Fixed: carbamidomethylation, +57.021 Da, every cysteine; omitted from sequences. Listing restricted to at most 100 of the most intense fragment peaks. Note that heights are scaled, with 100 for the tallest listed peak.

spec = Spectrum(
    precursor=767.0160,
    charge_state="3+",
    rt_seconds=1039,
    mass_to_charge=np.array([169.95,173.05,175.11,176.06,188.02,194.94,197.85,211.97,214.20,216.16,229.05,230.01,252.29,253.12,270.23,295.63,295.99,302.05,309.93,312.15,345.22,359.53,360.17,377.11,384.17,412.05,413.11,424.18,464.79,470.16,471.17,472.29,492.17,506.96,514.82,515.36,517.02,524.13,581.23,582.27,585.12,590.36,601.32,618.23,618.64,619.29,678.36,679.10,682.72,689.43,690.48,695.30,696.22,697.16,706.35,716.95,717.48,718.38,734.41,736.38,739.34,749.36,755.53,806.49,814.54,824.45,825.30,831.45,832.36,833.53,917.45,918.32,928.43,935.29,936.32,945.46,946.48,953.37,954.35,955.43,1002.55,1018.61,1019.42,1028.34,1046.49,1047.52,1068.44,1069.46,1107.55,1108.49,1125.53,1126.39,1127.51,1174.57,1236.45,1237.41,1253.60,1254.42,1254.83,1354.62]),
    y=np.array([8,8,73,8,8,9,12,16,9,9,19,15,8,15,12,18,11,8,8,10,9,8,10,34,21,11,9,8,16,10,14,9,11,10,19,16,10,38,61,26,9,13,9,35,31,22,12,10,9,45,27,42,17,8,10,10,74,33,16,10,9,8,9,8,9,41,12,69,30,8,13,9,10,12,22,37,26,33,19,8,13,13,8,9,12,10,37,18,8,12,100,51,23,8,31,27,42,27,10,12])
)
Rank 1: IRNSFVNNTQGDEENGFSDR, 99%
Formula: C94H143N31O37; Theoretical neutral mass: 2298.0261 Da; Explained intensity: 59%; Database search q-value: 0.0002; Protein: Rho GTPase-activating protein 5 (ARHGAP5, Q13017); Species: Homo sapiens; Neutral mass: 2298.026 Da
Fragment ions: y10 1125.53; b6 717.48; y1 175.11; b7 831.45; y5 581.23; y10 13C 1126.39; y11 1253.60; y6 695.30; y7 824.45; y4 524.13; y9 1068.44; b8 945.46; b5 618.23; y3 377.11; b6 13C 718.38; y8 953.37; b7 13C 832.36; y11 13C 1254.42; y5 13C 582.27; b8 13C 946.48; y8-NH3 936.32; b3 384.17; y8 13C 954.35; y9 13C 1069.46; y6 13C 696.22; b2-NH3 253.12; b4 471.17; y7 13C 825.30; b9 1046.49; b2 270.23; y12 1354.62; y3-NH3 360.17; b8-NH3 928.43; b5-NH3 601.32; b10 1174.57; y10-H2O 1107.55; b5(2+) 309.93; b6(2+) 359.53; y7-H2O 806.49

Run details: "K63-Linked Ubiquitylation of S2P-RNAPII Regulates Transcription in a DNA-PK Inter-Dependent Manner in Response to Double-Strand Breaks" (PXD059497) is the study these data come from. Origin (species): Homo sapiens. The sample: strain: U2OS; material: cell lysate immunoprecipitate; treatment: neocarzinostatin; time: 2 h; antibody: S2P-RNAPII; extract: immunoprecipitation, on-bead digestion. Enzyme: trypsin. These are HCD spectra acquired on Orbitrap Fusion Lumos. Fragment m/z values are accurate only to about 0.5.